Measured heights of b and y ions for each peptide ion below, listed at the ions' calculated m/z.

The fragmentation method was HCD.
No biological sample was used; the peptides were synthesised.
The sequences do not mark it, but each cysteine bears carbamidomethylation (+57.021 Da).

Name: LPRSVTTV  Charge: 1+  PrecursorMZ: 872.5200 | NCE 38
211.144	32	b2
219.134	19	y2
367.245	100	b3
419.250	71	y4
454.277	35	b4
506.282	28	y5
553.346	26	b5
662.383	49	y6
755.441	49	b7
759.436	63	y7

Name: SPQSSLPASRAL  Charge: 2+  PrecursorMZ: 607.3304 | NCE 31
185.092	10	b2
307.685	4	y6++
313.151	10	b3
359.240	1	y3
400.183	8	b4
446.272	3	y4
487.215	4	b5
517.309	4	y5
563.814	17	y11++
600.299	4	b6
614.362	100	y6
727.446	20	y7
814.478	30	y8
901.510	55	y9
1029.569	23	y10

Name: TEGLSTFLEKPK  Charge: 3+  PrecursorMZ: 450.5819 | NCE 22
231.098	24	b2
244.166	3	y2
288.119	2	b3
307.697	3	y5++
372.261	3	y3
381.231	4	y6++
401.203	1	b4
431.755	2	y7++
475.271	11	y8++
501.303	10	y4
531.813	3	y9++
560.324	100	y10++
589.283	2	b6
614.387	12	y5
624.845	15	y11++
736.351	2	b7
761.456	4	y6
862.503	2	y7
949.535	4	y8

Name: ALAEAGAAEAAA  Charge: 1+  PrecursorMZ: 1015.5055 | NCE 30
185.128	21	b2
256.166	24	b3
385.208	29	b4
456.245	36	b5
513.267	53	b6
584.304	100	b7
655.341	79	b8
784.384	71	b9
855.421	37	b10

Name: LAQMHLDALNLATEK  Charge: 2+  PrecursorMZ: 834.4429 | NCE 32
147.113	48	y1
185.128	26	b2
276.155	33	y2
313.187	100	b3
377.203	81	y3
440.721	2	b8++
444.228	13	b4
448.240	52	y4
497.263	3	b9++
554.284	46	b10++
561.324	21	y5
581.286	56	b5
610.826	15	b11++
612.833	57	y11++
646.345	2	b12++
675.367	27	y6
678.353	23	y12++
694.370	38	b6
696.869	3	b13++
742.382	15	y13++
777.901	31	y14++
788.451	15	y7
809.397	28	b7
859.488	28	y8
880.435	32	b8
974.515	62	y9
993.519	27	b9
1087.599	60	y10
1107.562	42	b10
1220.646	19	b11
1224.658	45	y11
1291.683	14	b12
1355.699	16	y12
1392.730	4	b13
1483.757	2	y13
1521.773	4	b14

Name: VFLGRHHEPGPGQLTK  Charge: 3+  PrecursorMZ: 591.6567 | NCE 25
147.113	3	y1
247.144	9	b2
248.160	3	y2
399.229	26	y8++
424.238	8	b7++
488.759	100	b8++
532.280	6	y10++
537.286	3	b9++
565.796	1	b10++
643.377	3	y6
700.399	3	y7
706.863	4	b13++
707.371	15	y13++
710.410	8	b6
763.405	5	b14++
763.913	38	y14++
797.452	62	y8
813.929	4	b15++
837.447	7	y15++
847.469	3	b7
926.494	4	y9
976.511	13	b8

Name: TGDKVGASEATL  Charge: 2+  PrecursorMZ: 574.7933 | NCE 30
132.102	30	y1
159.076	10	b2
233.150	100	y2
274.103	7	b3
304.187	8	y3
315.166	4	b7++
358.682	4	b8++
402.198	12	b4
423.204	40	b9++
433.229	3	y4
458.722	34	b10++
501.267	24	b5
509.246	35	b11++
558.288	8	b6
629.325	25	b7
648.320	2	y7
716.357	17	b8
747.388	2	y8
845.400	55	b9
916.437	81	b10
990.510	6	y10
1017.485	14	b11

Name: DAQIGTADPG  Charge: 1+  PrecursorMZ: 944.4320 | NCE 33
173.092	44	y2
187.071	24	b2
288.119	22	y3
315.130	100	b3
428.214	21	b4
485.235	9	b5
586.283	10	b6
630.309	6	y7
657.320	6	b7

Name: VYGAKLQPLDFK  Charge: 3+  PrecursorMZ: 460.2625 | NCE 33
147.113	37	y1
263.139	10	b2
294.181	91	y2
310.176	3	y5++
320.160	1	b3
380.721	3	b7++
391.198	4	b4
409.208	23	y3
494.795	16	y8++
522.292	6	y4
530.313	4	y9++
558.824	27	y10++
619.345	100	y5
632.377	4	b6
640.356	26	y11++
747.404	11	y6
760.435	3	b7
860.488	33	y7
988.583	7	y8
1116.641	3	y10

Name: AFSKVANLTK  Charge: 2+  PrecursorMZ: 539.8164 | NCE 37
147.113	48	y1
219.113	49	b2
248.160	57	y2
306.145	8	b3
361.245	15	y3
387.248	12	y7++
430.764	25	y8++
434.240	5	b4
475.287	26	y4
504.298	19	y9++
533.308	20	b5
546.325	76	y5
604.345	8	b6
645.393	100	y6
718.388	22	b7
773.488	29	y7
831.472	6	b8
860.520	66	y8
1007.588	4	y9

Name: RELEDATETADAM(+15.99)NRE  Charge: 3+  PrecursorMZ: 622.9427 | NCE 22
148.060	11	y1
304.162	5	y2
318.642	10	y5++
357.674	5	b6++
376.156	14	y6++
408.198	21	b7++
411.674	22	y7++
418.204	22	y3
462.198	40	y8++
472.720	17	b8++
523.243	60	b9++
526.719	10	y9++
528.278	8	b4
558.762	8	b10++
565.240	35	y4
577.243	6	y10++
616.276	22	b11++
636.277	40	y5
643.305	16	b5
651.794	8	b12++
714.342	41	b6
725.312	3	b13++
751.304	100	y6
815.389	32	b7
822.341	46	y7
860.384	11	b15++
923.389	35	y8
944.432	41	b8
1045.480	8	b9
1052.431	8	y9
1116.517	5	b10
1231.544	3	b11

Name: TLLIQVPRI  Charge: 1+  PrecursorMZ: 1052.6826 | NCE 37
215.139	78	b2
328.223	100	b3
385.256	26	y3
441.307	26	b4
484.324	7	y4
569.366	11	b5
612.383	7	y5
668.434	8	b6
725.467	5	y6
921.588	4	b8

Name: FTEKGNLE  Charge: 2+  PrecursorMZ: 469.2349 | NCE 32
148.060	100	y1
249.123	29	b2
261.145	21	y2
506.261	6	b4
560.304	33	y5
563.282	11	b5
677.325	66	b6
689.346	57	y6
790.394	75	y7